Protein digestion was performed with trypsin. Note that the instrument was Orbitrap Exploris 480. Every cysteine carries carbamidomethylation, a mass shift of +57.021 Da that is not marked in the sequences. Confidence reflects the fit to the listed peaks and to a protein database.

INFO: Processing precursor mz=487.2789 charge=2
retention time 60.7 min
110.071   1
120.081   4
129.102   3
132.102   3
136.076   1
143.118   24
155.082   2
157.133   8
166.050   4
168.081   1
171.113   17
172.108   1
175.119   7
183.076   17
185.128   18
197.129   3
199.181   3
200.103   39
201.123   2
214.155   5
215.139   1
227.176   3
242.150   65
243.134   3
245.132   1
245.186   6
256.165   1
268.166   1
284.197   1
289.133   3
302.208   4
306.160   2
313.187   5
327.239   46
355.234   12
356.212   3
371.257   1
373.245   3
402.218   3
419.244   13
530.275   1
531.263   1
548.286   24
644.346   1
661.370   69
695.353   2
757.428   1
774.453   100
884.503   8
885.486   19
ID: AQILELMR
Conf.: 99%
PTMs: none
Chemical formula: C42H76N12O12S
Calculated monoisotopic mass: 972.5426 Da
Share of listed intensity explained: 72%
Backbone bonds with an ion: 6 of 7
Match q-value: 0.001
Measured neutral mass: 972.543 Da
Cleavage: one end was not made by the enzyme
Residues the ladder does not order: A1-Q2
Assigned peaks: 175.12 is y1 | 306.16 is y2 | 419.24 is y3 | 548.29 is y4 | 661.37 is y5 | 774.45 is y6 | 200.10 is b2 | 313.19 is b3 | 289.13 is y2-NH3 | 402.22 is y3-NH3 | 530.28 is y4-H2O | 531.26 is y4-NH3 | 644.35 is y5-NH3 | 757.43 is y6-NH3 | 884.50 is y7-H2O | 885.49 is y7-NH3 | 183.08 is b2-NH3 | 172.11 is a2 | 199.18 is internal IL-CO | 214.16 is internal QI-CO | 215.14 is internal LE-CO | 227.18 is internal IL | 242.15 is internal QI | 243.13 is internal LE | 245.13 is internal LM | 355.23 is internal QIL